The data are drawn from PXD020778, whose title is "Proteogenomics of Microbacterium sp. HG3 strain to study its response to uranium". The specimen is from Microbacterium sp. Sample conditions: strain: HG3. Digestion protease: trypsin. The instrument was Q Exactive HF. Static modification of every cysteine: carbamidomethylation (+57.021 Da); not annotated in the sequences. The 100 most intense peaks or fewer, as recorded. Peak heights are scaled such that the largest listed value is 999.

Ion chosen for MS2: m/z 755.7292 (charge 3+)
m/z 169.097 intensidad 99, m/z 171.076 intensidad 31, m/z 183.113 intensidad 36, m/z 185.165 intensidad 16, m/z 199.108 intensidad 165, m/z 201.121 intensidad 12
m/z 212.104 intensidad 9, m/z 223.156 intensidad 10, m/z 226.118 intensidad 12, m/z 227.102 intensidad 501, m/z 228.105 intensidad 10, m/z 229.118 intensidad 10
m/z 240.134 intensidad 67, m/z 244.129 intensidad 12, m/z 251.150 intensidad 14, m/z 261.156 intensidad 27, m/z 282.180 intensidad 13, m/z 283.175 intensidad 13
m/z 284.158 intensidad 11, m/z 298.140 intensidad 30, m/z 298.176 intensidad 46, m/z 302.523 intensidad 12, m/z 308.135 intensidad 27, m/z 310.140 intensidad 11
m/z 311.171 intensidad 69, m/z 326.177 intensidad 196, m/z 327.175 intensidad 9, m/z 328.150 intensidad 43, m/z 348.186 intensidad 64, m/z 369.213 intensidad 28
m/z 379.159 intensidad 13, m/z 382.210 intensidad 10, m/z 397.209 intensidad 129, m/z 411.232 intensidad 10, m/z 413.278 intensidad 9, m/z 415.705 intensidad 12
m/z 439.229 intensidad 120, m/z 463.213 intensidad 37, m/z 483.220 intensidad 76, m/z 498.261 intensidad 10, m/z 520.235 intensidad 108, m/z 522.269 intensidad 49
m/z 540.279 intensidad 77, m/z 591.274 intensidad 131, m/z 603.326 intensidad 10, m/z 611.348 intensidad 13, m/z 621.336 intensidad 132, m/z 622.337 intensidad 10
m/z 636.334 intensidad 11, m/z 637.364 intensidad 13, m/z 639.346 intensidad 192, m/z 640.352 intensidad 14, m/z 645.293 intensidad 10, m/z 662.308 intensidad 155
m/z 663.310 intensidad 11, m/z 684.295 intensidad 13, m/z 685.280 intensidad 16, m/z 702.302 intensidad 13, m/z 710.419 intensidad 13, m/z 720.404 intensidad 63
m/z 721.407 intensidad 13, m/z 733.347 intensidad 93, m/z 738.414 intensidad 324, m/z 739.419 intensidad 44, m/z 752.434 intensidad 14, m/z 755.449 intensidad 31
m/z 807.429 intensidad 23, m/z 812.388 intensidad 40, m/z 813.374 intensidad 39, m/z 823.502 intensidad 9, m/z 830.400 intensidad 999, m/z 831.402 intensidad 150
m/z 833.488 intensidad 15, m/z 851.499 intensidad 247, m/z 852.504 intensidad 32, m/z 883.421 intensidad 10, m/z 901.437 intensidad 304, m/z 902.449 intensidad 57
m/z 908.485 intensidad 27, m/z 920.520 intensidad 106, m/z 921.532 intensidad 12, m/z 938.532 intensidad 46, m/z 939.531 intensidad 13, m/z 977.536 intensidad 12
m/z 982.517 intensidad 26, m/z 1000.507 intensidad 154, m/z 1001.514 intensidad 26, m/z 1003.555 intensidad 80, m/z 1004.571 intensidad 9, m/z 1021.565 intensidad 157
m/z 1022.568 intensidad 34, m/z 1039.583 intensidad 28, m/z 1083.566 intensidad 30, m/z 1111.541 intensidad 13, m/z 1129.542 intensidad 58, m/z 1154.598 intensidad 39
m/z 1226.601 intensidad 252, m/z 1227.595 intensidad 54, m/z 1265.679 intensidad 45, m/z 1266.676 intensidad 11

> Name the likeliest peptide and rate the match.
{"TSHITVVLSTPEVAPAAAGDSNK": "firm, 99%"}

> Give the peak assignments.
- int AP, 169.097
- b2-H2O, 171.076
- int TV-H2O, 183.113
- int TP, 199.108
- int TV, 201.121
- int HI-CO, 223.156
- int PE, 227.102
- int PE iso1, 228.105
- int EV, 229.118
- int APA, 240.134
- y2-NH3, 244.129
- int HI, 251.150
- y2, 261.156
- b3-H2O, 308.135
- int TPE-H2O, 310.140
- b6-H2O++, 311.171
- int TPE, 328.150
- y3, 348.186
- int PEVA, 397.209
- a4, 411.232
- int ITVV, 413.278
- y9++, 415.705
- b4, 439.229
- y4, 463.213
- int PAAAGD, 483.220
- y5, 520.235
- b5-H2O, 522.269
- b5, 540.279
- y6, 591.274
- a6, 611.348
- b6-H2O, 621.336
- b6-H2O iso1, 622.337
- b6, 639.346
- b6 iso1, 640.352
- y7, 662.308
- y7 iso1, 663.310
- a7, 710.419
- b7-H2O, 720.404
- b7-H2O iso1, 721.407
- y8, 733.347
- b7, 738.414
- b7 iso1, 739.419
- y9-H2O, 812.388
- y9-NH3, 813.374
- a8, 823.502
- y9, 830.400
- y9 iso1, 831.402
- b8-H2O, 833.488
- b8, 851.499
- b8 iso1, 852.504
- y10-H2O, 883.421
- y10, 901.437
- b9-H2O, 920.520
- b9-H2O iso1, 921.532
- b9, 938.532
- b9 iso1, 939.531
- y11, 1000.507
- y11 iso1, 1001.514
- b10-H2O, 1021.565
- b10-H2O iso1, 1022.568
- b10, 1039.583
- y12-H2O, 1111.541
- y12, 1129.542
- y13, 1226.601
- y13 iso1, 1227.595
- b12, 1265.679
- b12 iso1, 1266.676